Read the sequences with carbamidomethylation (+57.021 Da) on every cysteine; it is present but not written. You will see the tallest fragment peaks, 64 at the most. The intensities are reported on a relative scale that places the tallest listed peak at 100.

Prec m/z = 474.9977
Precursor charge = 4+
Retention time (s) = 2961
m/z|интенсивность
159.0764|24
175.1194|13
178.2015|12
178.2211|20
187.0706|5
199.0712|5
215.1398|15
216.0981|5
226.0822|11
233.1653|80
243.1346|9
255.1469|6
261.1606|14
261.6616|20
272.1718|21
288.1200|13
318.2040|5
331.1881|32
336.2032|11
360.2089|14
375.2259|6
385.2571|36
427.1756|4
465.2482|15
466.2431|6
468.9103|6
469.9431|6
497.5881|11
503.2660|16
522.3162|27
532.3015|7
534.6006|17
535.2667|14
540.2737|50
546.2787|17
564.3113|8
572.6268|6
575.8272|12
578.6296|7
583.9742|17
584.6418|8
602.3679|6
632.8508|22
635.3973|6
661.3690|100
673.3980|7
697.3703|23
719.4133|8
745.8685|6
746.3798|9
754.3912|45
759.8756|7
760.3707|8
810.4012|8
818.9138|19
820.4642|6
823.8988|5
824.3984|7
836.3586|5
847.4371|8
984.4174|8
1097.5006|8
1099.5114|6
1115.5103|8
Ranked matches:
  FLENENSRSANLHLPR (prob. 99%)
Bond coverage: 12 of 15
Measured neutral mass: 1895.962 Da
Residues the ladder does not order: S7-A10
Annotation: 233.1653 a2, 754.3912 y13++, 385.2571 y3, 522.3162 y4, 159.0764 internal SA, 697.3703 y12++, 632.8508 y11++, 272.1718 y2, 261.6616 y4++, 818.9138 y14++, 583.9742 y15+++, 546.2787 y14+++, 503.2660 y13+++, 465.2482 y12+++, 215.1398 internal LE-CO, 261.1606 b2, 175.1194 y1, 575.8272 y10++, 243.1346 internal LE, 810.4012 y14-NH3++, 375.2259 y6++, 635.3973 y5, 255.1469 y2-NH3, 318.2040 y5++

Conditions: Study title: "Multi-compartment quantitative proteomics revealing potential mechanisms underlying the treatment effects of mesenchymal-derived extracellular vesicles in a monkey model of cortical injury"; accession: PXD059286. The sample was taken from Macaca mulatta. Sample conditions: material: depleted plasma; health: cortical injury of primary motor cortex; time: 14 days after injury (before second infusion). Proteins were digested with trypsin. Instrument = Orbitrap Fusion Lumos; fragmentation = HCD.